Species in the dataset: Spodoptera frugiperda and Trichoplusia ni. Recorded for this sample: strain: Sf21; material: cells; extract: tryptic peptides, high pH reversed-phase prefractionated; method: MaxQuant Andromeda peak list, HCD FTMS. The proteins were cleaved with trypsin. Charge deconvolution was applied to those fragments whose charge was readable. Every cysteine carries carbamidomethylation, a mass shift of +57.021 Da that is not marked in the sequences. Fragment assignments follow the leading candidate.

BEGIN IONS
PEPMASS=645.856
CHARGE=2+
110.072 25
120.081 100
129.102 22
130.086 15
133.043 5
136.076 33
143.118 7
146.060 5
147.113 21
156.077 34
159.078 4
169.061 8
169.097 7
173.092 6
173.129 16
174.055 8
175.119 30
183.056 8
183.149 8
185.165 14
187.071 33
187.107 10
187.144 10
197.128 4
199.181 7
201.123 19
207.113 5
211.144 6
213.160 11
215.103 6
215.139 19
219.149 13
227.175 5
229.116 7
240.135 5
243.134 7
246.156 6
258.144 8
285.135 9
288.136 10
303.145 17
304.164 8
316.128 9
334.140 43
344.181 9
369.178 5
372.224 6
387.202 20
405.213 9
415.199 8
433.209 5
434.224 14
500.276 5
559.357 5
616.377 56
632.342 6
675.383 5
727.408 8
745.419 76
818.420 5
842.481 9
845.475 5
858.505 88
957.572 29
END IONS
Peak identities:
m/z 175.12: y1+ +R
m/z 246.16: y2+ +A
m/z 559.36: y5+ +SLL
m/z 616.38: y6+ +G
m/z 745.42: y7+ +E
m/z 858.51: y8+ +I
m/z 957.57: y9+ +V
m/z 187.07: b2+ +EG
m/z 334.14: b3+ +F
m/z 433.21: b4+ +V
m/z 727.41: y7-H2O+
m/z 169.06: b2-H2O+
m/z 316.13: b3-H2O+
m/z 415.20: b4-H2O+
m/z 159.08: a2+
m/z 405.21: a4+
m/z 173.13: SL-CO internal
m/z 185.17: VI-CO internal
m/z 199.18: LL-CO internal
m/z 201.12: SL internal
m/z 213.16: VI internal
m/z 215.14: IE-CO internal
m/z 227.18: LL internal
m/z 240.14: GSL-H2O internal
m/z 243.13: IE internal
m/z 258.14: GSL internal
m/z 304.16: GFV internal
m/z 120.08: immonium F
Potential peptides:
1) EGFVIEGSLLAR: 99%
Modifications: none
Elemental formula: C58H95N15O18
Observed mass: 1289.697 Da
Order not shown by the fragments: E1-G2, S8-L10